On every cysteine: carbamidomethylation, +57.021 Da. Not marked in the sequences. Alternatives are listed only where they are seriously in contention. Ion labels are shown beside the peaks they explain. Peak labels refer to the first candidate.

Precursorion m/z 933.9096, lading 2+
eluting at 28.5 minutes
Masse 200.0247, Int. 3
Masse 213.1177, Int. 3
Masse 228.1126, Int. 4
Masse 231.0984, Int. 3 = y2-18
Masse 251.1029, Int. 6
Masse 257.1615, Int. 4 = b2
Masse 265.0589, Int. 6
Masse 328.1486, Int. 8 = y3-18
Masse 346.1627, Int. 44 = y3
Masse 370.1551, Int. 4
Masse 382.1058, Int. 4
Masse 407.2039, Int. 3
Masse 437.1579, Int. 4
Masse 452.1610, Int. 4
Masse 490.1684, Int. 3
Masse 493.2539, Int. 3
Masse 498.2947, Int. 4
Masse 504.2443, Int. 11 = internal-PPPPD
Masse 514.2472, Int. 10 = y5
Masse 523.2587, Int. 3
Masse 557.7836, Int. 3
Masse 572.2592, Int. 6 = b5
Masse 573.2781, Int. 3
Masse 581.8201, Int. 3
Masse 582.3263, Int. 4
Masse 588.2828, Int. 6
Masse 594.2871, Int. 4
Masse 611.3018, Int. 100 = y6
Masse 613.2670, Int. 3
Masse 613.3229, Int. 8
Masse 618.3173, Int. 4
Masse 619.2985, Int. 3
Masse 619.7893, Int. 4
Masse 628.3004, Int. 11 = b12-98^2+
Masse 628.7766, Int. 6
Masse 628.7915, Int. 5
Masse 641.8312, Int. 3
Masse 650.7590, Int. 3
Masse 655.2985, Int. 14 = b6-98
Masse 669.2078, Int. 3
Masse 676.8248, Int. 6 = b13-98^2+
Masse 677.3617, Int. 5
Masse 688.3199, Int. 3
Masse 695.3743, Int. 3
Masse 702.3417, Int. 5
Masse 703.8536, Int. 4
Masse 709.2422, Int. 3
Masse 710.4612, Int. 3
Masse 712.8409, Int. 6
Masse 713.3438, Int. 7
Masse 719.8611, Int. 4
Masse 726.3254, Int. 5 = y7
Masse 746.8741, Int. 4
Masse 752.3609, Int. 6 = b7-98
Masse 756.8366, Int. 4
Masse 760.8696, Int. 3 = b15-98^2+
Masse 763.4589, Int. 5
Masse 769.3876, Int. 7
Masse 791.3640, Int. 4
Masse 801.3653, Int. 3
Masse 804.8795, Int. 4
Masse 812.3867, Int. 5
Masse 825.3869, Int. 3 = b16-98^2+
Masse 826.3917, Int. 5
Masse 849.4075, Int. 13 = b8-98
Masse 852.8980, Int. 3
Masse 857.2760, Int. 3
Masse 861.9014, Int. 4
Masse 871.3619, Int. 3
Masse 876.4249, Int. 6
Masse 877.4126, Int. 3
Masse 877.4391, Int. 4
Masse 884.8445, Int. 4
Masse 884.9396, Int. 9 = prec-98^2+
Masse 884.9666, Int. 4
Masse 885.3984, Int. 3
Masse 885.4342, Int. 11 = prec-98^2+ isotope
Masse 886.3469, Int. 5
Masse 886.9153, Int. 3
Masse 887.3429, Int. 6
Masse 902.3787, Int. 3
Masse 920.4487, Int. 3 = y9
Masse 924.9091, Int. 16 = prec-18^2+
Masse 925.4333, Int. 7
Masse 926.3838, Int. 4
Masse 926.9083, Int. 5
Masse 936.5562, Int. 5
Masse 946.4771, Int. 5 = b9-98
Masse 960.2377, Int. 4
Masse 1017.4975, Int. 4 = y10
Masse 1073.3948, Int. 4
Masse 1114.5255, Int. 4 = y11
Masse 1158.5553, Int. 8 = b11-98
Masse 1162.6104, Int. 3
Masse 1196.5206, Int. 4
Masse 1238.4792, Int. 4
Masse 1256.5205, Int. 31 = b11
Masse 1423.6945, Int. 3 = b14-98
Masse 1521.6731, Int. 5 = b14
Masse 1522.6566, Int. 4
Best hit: KQDAET(+79.97)PPPPDPPAPET
Probability: 0.99
PTMs: phosphorylation on T6; Formula: C78H120N19O32P; Precursor mass error: -2.0 ppm; Bonds covered: 9 of 16; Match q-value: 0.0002; Precursor neutral mass: 1865.805 Da; Peptide ends: one end was not made by the enzyme

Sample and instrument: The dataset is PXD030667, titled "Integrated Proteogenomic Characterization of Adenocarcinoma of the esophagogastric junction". The origin of the sample is Homo sapiens. Proteins were subjected to digestion with trypsin. The mass spectrometer used for acquisition was autoflex.